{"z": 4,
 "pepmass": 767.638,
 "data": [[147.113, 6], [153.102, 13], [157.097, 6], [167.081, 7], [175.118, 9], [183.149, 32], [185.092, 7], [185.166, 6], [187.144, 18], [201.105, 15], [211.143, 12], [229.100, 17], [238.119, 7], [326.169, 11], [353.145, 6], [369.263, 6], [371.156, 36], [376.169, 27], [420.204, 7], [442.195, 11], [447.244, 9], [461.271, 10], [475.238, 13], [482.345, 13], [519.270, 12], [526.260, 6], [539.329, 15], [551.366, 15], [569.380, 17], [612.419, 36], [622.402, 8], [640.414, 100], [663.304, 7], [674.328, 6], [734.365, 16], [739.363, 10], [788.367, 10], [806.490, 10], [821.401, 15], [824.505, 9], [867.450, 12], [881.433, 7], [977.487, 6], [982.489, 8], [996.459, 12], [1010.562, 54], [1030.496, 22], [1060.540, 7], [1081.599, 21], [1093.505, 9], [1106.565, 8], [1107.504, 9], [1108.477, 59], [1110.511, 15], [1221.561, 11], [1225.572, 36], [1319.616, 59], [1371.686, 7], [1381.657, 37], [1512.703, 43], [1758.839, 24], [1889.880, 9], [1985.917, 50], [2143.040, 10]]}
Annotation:
147.11 y1
461.27 y4
739.36 y6
867.45 y7
982.49 y8
1225.57 y10
1381.66 y12
1512.70 y13
1758.84 y15
1889.88 y16
369.26 b3
482.35 b4
569.38 b5
640.41 b6
824.51 b8
1010.56 b10
1081.60 b11
1093.51 y9-NH3
551.37 b5-H2O
622.40 b6-H2O
806.49 b8-H2O
612.42 a6
157.10 int GV
167.08 int PS-H2O
185.09 int PS
201.11 int PM-CO
229.10 int PM
371.16 int PSAD
376.17 int PMF
442.20 int PSADA
475.24 int PMFV
663.30 int PMFVMG
Hits:
  RVIISAPSADAPMFVMGVN(deam)QDKYDNSLK (85%)
  RVIISAPSADAPMFVMGVNQ(deam)DKYDNSLK (10%)
Mods: deamidation on N19
Formula: C134H215N35O43S2
Bonds covered: 17 of 27
Neutral mass: 3066.523 Da

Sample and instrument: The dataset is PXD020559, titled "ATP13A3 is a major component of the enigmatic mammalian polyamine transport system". Origin (species): Cricetulus griseus. Recorded for this sample: strain: CHO cells; material: cells; extract: membrane fraction. enzyme=trypsin. MS instrument: Q Exactive HF. Where isotope peaks gave a fragment's charge, it was converted to its singly charged m/z.